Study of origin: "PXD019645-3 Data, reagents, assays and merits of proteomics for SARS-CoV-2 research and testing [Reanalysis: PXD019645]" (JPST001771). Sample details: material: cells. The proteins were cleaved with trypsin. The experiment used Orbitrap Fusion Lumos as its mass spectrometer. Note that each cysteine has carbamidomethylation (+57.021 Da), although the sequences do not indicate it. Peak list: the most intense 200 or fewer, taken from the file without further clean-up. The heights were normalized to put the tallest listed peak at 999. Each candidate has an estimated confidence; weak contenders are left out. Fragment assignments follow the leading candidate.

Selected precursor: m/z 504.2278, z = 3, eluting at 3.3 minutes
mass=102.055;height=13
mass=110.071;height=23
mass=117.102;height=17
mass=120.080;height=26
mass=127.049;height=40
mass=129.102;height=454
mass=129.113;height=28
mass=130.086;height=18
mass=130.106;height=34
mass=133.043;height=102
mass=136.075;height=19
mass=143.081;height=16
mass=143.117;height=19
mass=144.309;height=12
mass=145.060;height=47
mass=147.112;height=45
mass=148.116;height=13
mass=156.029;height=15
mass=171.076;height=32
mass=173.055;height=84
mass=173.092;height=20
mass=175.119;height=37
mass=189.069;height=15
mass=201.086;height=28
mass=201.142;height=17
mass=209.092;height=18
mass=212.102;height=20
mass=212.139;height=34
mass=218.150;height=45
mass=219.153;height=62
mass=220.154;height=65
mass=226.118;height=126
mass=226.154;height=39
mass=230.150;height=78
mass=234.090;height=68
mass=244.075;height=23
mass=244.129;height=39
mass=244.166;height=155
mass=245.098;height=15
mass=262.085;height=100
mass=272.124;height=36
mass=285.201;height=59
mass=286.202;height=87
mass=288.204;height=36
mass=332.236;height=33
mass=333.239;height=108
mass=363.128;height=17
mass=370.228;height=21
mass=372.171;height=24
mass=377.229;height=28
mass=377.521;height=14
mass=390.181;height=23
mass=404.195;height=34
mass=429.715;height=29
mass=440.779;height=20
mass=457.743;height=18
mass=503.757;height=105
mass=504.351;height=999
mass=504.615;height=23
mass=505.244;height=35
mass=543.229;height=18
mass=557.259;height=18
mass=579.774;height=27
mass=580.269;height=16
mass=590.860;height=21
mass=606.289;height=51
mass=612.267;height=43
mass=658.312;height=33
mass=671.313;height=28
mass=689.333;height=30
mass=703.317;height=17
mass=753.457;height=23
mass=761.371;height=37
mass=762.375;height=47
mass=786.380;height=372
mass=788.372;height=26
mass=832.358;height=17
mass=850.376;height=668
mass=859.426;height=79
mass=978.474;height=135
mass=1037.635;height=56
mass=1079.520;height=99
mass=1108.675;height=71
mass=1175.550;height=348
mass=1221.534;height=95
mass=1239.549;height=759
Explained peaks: y10 1239.549, y7 850.376, y1-H2O 129.102, y7-CH4SO 786.380, y10-CH4SO 1175.550, y2 244.166, y8 978.474, C(cam) immonium 133.043, internal-CT 262.085, y9 1079.520, y10-H2O 1221.534, b2 173.055, internal-TK 230.150, internal-CT-CO 234.090, y5 606.289, a2 145.060, y1 147.112, y2-H2O 226.154, a3 244.129, b3 272.124, y1-H2O iso1 130.106, internal-TK-H2O 212.139, y3 404.195, internal-CTK-H2O 372.171, internal-CT-H2O 244.075, internal-CTK 390.181, y1-NH3 130.086, y1 iso1 148.116
Proposed peptides:
* DGVCTKPM[+15.9949]TTCPK - 0.99
Modifications: oxidation on M8
Chemical formula: C60H103N17O22S3
Monoisotopic mass: 1509.6626 Da
Bond coverage: 9 of 12